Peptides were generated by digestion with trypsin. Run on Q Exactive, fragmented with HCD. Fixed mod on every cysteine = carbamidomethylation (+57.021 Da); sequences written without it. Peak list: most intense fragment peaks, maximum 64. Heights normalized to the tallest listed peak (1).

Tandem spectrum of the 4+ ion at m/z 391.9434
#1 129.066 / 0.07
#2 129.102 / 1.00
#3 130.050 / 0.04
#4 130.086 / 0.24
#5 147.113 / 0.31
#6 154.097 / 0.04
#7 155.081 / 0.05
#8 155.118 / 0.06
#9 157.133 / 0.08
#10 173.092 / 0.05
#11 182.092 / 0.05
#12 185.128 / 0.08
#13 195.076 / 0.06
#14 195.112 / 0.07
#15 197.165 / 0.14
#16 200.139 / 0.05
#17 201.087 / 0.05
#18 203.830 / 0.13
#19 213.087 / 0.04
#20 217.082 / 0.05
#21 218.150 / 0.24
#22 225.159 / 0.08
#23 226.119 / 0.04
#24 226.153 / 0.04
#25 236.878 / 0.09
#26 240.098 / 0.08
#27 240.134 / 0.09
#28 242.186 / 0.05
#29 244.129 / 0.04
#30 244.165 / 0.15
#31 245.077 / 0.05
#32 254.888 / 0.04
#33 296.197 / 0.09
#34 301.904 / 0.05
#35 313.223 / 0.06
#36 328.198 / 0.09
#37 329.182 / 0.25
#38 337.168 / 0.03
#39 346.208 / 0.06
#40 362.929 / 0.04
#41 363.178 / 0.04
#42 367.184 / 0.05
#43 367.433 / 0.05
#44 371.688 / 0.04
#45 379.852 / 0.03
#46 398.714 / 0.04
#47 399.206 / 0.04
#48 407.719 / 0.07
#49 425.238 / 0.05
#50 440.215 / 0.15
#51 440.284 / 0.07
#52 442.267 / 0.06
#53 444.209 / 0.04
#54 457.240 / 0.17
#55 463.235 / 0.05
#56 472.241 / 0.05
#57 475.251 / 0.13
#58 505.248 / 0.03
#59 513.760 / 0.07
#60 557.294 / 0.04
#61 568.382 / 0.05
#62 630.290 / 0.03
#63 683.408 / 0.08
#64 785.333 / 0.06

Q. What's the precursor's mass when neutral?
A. Applying (m/z − 1.00728) × 4 yields 1563.744 Da.

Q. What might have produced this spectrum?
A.
#1 KLAEKDEEM(+15.99)EQAK - confident, 99%

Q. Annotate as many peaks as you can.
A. y1-H2O 129.102, y1-NH3 130.086, y1 147.113, y2-H2O 200.139, y2 218.150, b2-NH3 225.159, b2 242.186, b3-NH3 296.197, b3 313.223, y3-H2O 328.198, y3-NH3 329.182, y3 346.208, b7-H2O^2 398.714, b7-NH3^2 399.206, b7^2 407.719, b4-NH3 425.238, b4 442.267, int(AEKD) 444.209, y4-H2O 457.240, b8-H2O^2 463.235, b8^2 472.241, y4 475.251

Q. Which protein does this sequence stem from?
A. Myosin-6 (Myh6, Q02566), residues 1577 to 1589 (shared; other genes: 1).

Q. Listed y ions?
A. y1, y2, y3 and y4.

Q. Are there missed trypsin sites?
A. The missed-cleavage count is 2, with no cut after K1 and K5.

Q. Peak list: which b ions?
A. b2, b3, b4, b7 and b8.